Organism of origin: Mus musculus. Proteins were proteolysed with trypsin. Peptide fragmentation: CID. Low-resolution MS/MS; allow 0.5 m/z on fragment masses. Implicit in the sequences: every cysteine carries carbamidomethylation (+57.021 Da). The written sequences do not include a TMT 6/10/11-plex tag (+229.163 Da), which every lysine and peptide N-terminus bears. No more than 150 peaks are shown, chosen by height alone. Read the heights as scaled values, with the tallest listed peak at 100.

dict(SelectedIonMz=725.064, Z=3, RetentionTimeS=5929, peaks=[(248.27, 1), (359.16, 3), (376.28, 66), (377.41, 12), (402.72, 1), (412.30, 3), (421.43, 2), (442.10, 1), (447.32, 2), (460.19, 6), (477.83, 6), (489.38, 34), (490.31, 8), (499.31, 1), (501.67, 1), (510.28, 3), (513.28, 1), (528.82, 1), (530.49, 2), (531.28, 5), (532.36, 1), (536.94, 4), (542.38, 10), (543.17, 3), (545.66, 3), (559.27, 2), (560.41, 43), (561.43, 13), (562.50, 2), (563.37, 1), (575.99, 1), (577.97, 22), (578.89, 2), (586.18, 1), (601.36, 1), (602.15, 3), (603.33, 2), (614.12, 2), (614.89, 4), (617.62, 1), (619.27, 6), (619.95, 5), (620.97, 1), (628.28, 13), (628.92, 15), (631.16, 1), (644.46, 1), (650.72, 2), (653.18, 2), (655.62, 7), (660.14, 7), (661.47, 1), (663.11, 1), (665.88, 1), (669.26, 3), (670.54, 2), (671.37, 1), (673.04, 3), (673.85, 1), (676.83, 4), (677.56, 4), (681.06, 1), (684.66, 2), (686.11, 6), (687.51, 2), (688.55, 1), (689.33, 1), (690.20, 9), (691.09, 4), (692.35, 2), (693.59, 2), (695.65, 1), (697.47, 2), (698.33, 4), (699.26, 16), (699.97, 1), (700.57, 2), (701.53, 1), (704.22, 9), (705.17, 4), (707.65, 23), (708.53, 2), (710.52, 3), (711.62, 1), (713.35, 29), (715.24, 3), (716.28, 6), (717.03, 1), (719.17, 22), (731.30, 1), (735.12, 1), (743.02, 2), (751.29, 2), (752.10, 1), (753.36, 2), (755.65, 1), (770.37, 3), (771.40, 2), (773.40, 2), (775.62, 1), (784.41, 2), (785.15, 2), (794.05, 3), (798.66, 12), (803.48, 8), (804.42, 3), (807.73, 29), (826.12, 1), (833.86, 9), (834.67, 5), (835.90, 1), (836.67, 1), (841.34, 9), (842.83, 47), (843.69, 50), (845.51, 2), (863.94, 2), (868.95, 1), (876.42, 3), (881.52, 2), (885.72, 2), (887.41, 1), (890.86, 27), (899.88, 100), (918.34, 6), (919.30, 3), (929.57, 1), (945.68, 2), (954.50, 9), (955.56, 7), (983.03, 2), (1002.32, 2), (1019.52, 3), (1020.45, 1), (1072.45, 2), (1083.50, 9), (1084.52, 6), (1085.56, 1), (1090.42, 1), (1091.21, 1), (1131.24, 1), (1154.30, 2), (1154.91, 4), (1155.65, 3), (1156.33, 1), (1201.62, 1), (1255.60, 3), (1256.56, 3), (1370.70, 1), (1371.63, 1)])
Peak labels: 376.28 = y1, 489.38 = y2, 560.41 = y3, 803.48 = y5, 1019.52 = y7, 510.28 = y7^2, 770.37 = b6, 841.34 = b7, 954.50 = b8, 477.83 = b8^2, 1083.50 = b9, 577.97 = b10^2, 1255.60 = b11, 628.28 = b11^2, 807.73 = b14^2, 842.83 = b15^2, 899.88 = b16^2, 798.66 = b14-H2O^2, 833.86 = b15-H2O^2, 542.38 = y3-H2O or b9^2, 719.17 = precursor-H2O^3, 377.41 = y1 iso1, 490.31 = y2 iso1, 561.43 = y3 iso1, 804.42 = y5 iso1, 955.56 = b8 iso1, 1020.45 = y7 iso1, 1084.52 = b9 iso1
Proposed sequence: GPDGLTALEATDN[Deamidated]QAIK
Est. probability: 85%
Competing matches: GPDGLTALEATDNQ[Deamidated]AIK [15%]
Mods: deamidation on N13
Elemental formula: C88[13C]8H159N21[15N]2O33
Calculated mass: 2172.1680 Da
Share of listed intensity explained: 54%
Bond coverage: 10 of 16
Protein: Myotrophin (Mtpn, P62774)
Taxon: Mus musculus
Measured neutral mass: 2172.170 Da
Order taken from the database: G1-T6, N13-Q14